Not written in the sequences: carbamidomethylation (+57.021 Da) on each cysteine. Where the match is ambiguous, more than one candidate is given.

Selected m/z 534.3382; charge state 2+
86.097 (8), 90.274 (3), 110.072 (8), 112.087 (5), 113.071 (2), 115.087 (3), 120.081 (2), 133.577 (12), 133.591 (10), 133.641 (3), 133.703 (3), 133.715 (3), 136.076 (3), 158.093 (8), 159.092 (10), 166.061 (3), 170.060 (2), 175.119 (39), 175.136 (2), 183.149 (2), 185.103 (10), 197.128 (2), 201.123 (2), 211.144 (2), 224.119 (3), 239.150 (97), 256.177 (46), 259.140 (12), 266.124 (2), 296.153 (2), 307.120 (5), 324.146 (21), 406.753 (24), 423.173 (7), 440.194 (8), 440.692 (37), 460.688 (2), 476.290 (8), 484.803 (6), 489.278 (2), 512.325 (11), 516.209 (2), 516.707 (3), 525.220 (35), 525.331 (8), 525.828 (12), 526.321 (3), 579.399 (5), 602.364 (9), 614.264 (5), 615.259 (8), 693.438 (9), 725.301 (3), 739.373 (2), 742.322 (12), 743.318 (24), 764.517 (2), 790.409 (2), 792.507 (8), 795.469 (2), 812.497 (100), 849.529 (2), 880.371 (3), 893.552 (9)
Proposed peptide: VRPLLNVTR
Estimated confidence: 99%
Modifications: none
Formula: C47H86N16O12
Precursor error: +0.7 ppm
Bond coverage: 7 of 8
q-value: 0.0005
Order taken from the database: P3-L4
Annotation: y1 (175.119) | y4 (489.278) | y5 (602.364) | y7 (812.497) | y7^2 (406.753) | y8^2 (484.803) | b2 (256.177) | b5 (579.399) | b6 (693.438) | b7 (792.507) | b8 (893.552) | y1-NH3 (158.093) | y2-NH3 (259.140) | y7-NH3 (795.469) | y8-NH3^2 (476.290) | b2-NH3 (239.150) | a7 (764.517) | prec-H2O^2 (525.331) | prec-NH3^2 (525.828) | int(PL-CO) (183.149) | int(VT) (201.123) | int(PL) (211.144) | imm L/I (86.097) | imm R-NH3 (112.087)

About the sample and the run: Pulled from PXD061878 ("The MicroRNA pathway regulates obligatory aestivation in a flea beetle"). The specimen is from Psylliodes chrysocephalus. Experimental condition: material: whole body, adult females (pool of 4). Digestion of the proteins employed trypsin. For these measurements the instrument was Q Exactive and fragmentation was done by HCD.